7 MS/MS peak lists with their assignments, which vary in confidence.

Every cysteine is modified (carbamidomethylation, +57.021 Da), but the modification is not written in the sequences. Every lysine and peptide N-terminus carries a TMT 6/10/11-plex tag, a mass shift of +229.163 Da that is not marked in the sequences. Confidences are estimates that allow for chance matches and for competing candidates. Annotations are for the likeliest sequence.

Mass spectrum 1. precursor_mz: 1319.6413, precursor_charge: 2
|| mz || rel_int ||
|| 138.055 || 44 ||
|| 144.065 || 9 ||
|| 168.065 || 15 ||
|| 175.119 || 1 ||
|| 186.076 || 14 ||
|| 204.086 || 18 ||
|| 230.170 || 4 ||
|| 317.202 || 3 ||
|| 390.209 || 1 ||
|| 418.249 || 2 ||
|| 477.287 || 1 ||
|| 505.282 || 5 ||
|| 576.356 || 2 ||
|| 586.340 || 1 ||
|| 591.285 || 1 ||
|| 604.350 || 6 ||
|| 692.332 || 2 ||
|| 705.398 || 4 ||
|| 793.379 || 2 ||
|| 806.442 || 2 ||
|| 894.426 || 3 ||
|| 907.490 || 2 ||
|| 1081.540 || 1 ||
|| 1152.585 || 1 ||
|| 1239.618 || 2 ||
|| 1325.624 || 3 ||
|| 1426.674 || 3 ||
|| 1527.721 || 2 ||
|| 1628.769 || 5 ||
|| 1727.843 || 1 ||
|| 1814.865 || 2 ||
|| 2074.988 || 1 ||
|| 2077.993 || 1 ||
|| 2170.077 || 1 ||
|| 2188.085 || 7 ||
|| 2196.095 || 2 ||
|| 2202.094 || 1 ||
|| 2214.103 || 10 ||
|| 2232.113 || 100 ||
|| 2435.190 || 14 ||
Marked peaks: nothing assigned
Sequence: unassigned
Precursor neutral mass: 2637.268 Da

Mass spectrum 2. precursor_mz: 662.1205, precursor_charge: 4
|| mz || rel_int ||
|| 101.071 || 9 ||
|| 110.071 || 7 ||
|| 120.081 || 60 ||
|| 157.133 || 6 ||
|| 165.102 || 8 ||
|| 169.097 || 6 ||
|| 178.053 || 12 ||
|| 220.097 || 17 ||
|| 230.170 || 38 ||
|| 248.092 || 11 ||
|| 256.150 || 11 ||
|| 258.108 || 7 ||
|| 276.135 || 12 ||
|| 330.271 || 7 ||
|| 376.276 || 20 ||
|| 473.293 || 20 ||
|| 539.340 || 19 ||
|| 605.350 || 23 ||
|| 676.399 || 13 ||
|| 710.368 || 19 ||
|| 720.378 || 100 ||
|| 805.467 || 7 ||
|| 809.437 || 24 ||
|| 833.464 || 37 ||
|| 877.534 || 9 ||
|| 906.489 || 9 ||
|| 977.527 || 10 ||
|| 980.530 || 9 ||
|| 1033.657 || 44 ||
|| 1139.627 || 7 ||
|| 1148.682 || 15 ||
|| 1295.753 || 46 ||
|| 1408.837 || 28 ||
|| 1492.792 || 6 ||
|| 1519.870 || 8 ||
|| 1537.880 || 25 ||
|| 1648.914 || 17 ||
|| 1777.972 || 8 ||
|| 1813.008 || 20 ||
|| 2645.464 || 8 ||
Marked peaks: nothing assigned
Sequence: unknown
Precursor neutral mass: 2644.453 Da

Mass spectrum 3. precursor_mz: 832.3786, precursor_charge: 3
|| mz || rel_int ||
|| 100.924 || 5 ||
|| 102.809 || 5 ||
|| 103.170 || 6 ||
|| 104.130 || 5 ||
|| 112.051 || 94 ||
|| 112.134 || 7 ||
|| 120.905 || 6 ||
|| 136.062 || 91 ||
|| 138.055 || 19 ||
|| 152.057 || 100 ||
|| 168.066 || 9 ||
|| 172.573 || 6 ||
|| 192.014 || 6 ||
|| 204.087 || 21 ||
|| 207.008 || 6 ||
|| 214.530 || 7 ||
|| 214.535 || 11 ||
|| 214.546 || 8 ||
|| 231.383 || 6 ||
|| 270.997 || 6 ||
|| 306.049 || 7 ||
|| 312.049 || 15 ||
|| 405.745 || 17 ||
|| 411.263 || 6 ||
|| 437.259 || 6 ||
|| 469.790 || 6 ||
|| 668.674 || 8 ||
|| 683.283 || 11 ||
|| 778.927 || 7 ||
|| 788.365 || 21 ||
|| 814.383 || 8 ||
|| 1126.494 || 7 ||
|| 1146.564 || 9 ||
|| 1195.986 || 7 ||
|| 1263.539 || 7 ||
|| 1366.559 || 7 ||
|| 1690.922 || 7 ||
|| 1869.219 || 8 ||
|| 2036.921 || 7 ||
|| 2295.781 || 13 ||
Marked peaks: nothing assigned
Sequence: unidentified
Precursor neutral mass: 2494.114 Da

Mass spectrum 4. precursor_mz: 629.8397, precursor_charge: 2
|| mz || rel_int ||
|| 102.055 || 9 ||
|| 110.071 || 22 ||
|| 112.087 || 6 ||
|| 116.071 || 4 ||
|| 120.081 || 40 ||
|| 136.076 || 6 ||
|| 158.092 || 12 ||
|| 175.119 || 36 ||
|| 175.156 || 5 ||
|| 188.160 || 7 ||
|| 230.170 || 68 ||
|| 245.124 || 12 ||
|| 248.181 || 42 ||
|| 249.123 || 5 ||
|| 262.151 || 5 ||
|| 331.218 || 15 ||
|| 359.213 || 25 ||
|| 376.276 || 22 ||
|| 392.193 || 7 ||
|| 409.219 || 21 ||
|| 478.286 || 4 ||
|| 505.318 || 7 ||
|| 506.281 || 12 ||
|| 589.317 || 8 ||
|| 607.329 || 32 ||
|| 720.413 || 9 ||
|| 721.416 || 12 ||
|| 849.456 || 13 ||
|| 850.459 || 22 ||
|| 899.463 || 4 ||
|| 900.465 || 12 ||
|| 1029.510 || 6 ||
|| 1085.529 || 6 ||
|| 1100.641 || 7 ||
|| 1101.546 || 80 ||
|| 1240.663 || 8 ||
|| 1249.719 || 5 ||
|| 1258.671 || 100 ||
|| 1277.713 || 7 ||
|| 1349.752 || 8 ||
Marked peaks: nothing assigned
Sequence: no confident match
Precursor neutral mass: 1257.665 Da

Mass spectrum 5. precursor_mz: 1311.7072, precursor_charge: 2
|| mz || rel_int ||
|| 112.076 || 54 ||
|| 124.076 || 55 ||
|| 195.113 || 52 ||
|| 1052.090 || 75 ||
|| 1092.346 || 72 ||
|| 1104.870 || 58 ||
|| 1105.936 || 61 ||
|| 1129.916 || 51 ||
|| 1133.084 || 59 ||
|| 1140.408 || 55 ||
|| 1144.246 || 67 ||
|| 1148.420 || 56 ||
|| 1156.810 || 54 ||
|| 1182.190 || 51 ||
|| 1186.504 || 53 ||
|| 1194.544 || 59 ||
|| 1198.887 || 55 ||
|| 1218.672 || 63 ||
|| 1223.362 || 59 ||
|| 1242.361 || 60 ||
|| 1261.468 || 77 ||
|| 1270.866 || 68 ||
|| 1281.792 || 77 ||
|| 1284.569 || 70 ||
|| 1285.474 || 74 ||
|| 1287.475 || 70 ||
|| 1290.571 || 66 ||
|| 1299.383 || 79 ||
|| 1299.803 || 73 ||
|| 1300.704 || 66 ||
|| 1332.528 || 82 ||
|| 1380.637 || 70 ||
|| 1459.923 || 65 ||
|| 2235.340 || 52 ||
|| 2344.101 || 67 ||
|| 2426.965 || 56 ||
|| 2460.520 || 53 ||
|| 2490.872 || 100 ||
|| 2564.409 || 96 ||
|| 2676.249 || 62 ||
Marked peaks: nothing assigned
Sequence: unidentified
Precursor neutral mass: 2621.400 Da

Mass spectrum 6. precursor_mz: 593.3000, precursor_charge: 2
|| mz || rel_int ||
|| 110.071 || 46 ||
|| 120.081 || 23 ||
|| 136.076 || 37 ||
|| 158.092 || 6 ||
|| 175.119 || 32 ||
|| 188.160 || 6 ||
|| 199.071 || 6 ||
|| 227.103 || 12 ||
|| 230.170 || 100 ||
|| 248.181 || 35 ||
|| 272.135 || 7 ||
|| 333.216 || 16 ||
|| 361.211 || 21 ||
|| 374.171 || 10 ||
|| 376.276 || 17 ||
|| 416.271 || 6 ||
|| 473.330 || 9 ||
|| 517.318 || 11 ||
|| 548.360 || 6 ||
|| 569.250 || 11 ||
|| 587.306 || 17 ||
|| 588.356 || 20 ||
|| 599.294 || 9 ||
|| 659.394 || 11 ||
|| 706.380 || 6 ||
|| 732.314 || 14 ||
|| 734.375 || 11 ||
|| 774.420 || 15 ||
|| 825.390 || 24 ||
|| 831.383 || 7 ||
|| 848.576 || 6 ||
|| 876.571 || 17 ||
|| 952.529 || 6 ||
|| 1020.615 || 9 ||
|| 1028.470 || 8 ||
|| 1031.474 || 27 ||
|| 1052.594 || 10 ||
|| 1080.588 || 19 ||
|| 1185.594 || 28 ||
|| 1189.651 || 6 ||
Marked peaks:
175.119 y1+ +R
599.294 y4+ +FYN
825.390 y6+ +PE
361.211 b1+ +M
587.306 b3+ +PE
734.375 b4+ +F
158.092 y1-NH3+
272.135 y2-NH3+
333.216 a1+
706.380 a4+
1185.594 parent+
374.171 PEF internal
120.081 immonium F
136.076 immonium Y
230.170 intact tag
Sequence: MPEFYNR
Conf.: very low
Precursor neutral mass: 1184.585 Da

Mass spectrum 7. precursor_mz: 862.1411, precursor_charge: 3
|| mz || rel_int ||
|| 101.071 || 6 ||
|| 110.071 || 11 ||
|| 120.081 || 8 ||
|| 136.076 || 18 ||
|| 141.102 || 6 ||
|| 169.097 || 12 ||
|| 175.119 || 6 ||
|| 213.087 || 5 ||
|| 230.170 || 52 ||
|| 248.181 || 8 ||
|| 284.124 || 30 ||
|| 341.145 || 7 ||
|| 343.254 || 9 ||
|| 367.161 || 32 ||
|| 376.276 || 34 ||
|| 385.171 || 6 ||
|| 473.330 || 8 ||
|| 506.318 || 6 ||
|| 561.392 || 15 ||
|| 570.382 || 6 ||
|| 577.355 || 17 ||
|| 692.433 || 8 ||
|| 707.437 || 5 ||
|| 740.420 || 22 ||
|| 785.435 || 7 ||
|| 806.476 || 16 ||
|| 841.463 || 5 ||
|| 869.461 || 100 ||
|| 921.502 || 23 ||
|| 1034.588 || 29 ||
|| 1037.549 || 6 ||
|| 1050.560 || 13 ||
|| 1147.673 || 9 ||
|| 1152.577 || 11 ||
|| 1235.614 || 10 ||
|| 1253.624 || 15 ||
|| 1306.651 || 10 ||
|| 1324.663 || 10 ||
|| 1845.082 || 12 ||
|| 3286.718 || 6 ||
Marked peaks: nothing assigned
Sequence: no confident match
Precursor neutral mass: 2583.401 Da

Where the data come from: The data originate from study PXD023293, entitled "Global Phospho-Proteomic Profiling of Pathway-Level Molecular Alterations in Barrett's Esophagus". This one is from Homo sapiens. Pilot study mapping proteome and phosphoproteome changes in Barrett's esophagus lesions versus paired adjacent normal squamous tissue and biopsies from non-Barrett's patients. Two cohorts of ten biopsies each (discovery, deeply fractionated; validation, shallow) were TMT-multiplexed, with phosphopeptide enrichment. The proteins had been digested by trypsin. Data were collected on Q Exactive HF-X. Fragments with a clear isotope pattern were recalculated as singly charged ions.